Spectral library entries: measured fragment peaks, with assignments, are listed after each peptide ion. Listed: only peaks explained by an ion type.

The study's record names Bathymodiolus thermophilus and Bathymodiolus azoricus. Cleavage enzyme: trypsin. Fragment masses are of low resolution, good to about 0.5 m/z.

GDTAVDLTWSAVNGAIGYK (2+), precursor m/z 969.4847
367.3 -- 232 = y3
480.3 -- 101 = y4
608.5 -- 284 = y6
672.4 -- 198 = b7
722.5 -- 607 = y7
723.5 -- 104 = y7+i
755.4 -- 301 = b8-18
773.4 -- 291 = b8
821.5 -- 376 = y8
822.6 -- 83 = y8+i
892.5 -- 616 = y9
941.5 -- 683 = y18(2+) or b9-18
960.7 -- 155 = precursor-18(2+)
979.6 -- 774 = y10
980.7 -- 96 = y10+i
1028.5 -- 131 = b10-18
1046.5 -- 216 = b10
1099.6 -- 137 = b11-18
1117.6 -- 129 = b11
1165.6 -- 999 = y11
1166.7 -- 128 = y11+i
1198.6 -- 184 = b12-18
1216.7 -- 256 = b12
1249.8 -- 92 = y12-17
1266.7 -- 978 = y12
1267.7 -- 140 = y12+i
1330.6 -- 150 = b13
1379.9 -- 255 = y13
1458.8 -- 170 = b15
1477.9 -- 86 = y14-17
1494.9 -- 412 = y14
1571.8 -- 444 = b16
1573.0 -- 82 = b16+i
1593.9 -- 108 = y15
1791.9 -- 165 = b18
Match probability: 0.99